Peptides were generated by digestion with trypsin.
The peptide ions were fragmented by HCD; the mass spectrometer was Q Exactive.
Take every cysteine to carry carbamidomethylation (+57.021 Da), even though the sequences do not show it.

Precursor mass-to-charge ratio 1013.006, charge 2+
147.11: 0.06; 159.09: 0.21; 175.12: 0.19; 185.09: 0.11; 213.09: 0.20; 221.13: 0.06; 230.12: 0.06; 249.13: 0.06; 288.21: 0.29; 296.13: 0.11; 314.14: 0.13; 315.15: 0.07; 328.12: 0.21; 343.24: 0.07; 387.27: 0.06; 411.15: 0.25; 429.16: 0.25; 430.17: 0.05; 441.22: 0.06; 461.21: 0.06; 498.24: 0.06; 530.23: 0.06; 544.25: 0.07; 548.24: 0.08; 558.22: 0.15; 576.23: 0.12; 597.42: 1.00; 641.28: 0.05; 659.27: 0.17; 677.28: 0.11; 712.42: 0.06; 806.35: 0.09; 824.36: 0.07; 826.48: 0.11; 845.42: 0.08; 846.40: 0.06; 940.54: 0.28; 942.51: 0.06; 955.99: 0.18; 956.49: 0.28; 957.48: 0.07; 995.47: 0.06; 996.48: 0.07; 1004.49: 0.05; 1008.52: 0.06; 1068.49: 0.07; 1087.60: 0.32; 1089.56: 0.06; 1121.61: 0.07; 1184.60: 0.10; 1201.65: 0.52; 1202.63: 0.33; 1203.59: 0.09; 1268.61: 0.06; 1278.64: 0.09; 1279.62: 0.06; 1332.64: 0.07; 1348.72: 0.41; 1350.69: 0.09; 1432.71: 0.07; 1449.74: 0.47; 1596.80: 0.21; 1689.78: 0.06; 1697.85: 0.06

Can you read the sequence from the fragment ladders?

The precursor m/z of 1013.006 at charge 2+ translates to a neutral mass of 2023.997 Da.

y ions read from the C-terminal end; the starting point is water plus a proton (19.018):
y1 175.12: +156.10 = R
y2 288.21: +113.09 = L/I
y3 387.27: +99.06 = V
y5 597.42: +210.15 = tentatively L/I + P, order unknown
y7 826.48: +229.06 = tentatively D + N, order unknown
y8 940.54: +114.06 = N
y9 1087.60: +147.06 = F
y10 1201.65: +114.05 = N
y11 1348.72: +147.07 = F
Gap from the last y ion to MH+: 676.28 = an unread stretch

Reading from the N-terminal end, the b series starts at a proton (1.007):
b2 213.09: +212.08 = tentatively D + P, order unknown
b3 328.12: +115.03 = D
b4 429.16: +101.04 = T
b5 576.23: +147.07 = F
b6 677.28: +101.05 = T
b7 824.36: +147.08 = F

Combined: <gap 212.08>DTFTFNFN<gap 229.06><gap 210.15>VLR. These steps give only the mass of each gap. I and L are not distinguished.

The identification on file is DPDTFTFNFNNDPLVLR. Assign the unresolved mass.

The gap of 212.08 is DP, calculated 212.080.
The gap of 229.06 is ND, calculated 229.070.
The gap of 210.15 is PL, calculated 210.137.
The peptide's calculated mass is 2023.964 Da.

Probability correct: 99%
Peak labels:
- y1, 175.12
- a2, 185.09
- b2, 213.09
- int TF-CO, 221.13
- int TF, 249.13
- y2, 288.21
- int PDT-H2O, 296.13
- int PDT, 314.14
- b3, 328.12
- y3, 387.27
- b4-H2O, 411.15
- b4, 429.16
- int PDTF, 461.21
- a5, 548.24
- b5-H2O, 558.22
- b5, 576.23
- y5, 597.42
- b6-H2O, 659.27
- b6, 677.28
- y6, 712.42
- b7-H2O, 806.35
- b7, 824.36
- y7, 826.48
- y8, 940.54
- precursor-NH3(2+), 1004.49
- y9, 1087.60
- y10-NH3, 1184.60
- y10, 1201.65
- y11, 1348.72
- y12-NH3, 1432.71
- y12, 1449.74
- y13, 1596.80
- y14, 1697.85